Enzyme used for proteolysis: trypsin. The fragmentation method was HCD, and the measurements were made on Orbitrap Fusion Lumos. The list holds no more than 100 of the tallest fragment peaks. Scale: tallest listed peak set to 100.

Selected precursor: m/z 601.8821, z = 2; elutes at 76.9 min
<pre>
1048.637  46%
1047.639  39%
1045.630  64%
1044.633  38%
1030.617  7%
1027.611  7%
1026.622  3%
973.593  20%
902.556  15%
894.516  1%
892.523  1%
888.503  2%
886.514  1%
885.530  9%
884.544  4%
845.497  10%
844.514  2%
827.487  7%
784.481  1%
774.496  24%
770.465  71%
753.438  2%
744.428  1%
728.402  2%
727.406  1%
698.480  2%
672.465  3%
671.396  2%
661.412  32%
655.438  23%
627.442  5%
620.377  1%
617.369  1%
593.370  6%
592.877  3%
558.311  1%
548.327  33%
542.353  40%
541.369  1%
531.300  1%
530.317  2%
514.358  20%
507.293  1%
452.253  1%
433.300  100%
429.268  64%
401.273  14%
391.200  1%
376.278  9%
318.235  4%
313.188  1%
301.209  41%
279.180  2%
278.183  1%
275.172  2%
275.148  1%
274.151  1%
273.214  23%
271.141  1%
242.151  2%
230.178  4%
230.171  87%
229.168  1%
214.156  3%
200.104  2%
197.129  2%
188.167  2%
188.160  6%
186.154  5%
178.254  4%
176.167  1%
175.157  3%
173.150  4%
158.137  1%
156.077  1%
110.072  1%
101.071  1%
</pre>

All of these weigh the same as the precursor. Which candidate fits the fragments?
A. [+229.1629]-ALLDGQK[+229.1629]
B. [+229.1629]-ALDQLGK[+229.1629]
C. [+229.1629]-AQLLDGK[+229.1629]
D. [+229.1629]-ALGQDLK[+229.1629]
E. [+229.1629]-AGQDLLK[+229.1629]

Candidate C, [+229.1629]-AQLLDGK[+229.1629].

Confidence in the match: 0.99
Fragment ions:
- 101.071: Imm-Q
- 214.156: QL-CO internal
- 230.171: intact tag
- 242.151: QL internal
- 273.214: a1
- 301.209: b1
- 376.278: y1
- 401.273: a2
- 429.268: b2
- 433.300: y2
- 514.358: a3
- 530.317: y3-H2O
- 531.300: y3-NH3
- 542.353: b3
- 548.327: y3
- 592.877: precursor-H2O 2+
- 593.370: precursor-NH3 2+
- 627.442: a4
- 655.438: b4
- 661.412: y4
- 753.438: b5-NH3
- 770.465: b5
- 774.496: y5
- 827.487: b6
- 884.544: y6-H2O
- 885.530: y6-NH3
- 902.556: y6